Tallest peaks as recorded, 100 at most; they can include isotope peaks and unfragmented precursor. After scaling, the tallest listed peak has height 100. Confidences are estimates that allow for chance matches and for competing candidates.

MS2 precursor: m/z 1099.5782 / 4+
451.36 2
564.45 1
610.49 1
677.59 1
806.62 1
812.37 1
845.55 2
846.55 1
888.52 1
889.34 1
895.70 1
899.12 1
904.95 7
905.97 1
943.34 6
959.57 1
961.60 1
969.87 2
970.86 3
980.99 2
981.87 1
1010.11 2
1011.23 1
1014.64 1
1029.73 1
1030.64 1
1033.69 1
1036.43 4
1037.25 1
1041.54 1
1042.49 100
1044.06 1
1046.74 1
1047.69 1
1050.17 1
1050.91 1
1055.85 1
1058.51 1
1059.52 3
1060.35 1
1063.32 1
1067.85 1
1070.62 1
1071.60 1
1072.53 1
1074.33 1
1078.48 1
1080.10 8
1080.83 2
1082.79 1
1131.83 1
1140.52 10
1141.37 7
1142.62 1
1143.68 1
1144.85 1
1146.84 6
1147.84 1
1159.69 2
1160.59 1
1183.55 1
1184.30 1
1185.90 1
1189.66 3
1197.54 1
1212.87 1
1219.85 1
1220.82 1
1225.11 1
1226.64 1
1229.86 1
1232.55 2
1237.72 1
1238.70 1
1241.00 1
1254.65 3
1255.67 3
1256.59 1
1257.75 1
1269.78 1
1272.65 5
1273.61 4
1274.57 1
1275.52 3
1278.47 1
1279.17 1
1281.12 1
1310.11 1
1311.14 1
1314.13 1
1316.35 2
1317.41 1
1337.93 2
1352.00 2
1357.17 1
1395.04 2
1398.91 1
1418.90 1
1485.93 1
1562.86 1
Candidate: TLENDEEQEALPSLDK[+304.2071]PGWYSQGNAVHLYELLK[+304.2071] - 0.90
Calculated mass: 4394.2567 Da; Precursor mass error: +6.1 ppm; Bond coverage: 6 of 32; Organism: Homo sapiens; Neutral mass: 4394.284 Da; Residues the ladder does not order: T1-A10, P12-S13, P17-K33
What each peak is:
904.95	y18³⁺
943.34	y19³⁺
980.99	y20³⁺
1059.52	b16²⁺
1080.10	y23³⁺
1140.52	y17²⁺
1159.69	b10
1160.59	b10 13C
1254.65	b11-H2O
1255.67	b11-NH3
1256.59	b11-NH3 13C
1272.65	b11
1273.61	b11 13C

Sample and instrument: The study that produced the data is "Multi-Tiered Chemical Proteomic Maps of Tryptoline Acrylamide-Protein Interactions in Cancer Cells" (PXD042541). The sample under study is from Homo sapiens. Experimental condition: strain: Ramos; material: cells. Cleaved with trypsin. Fragmentation | CID. Expect fragment mass errors of up to 0.5 m/z.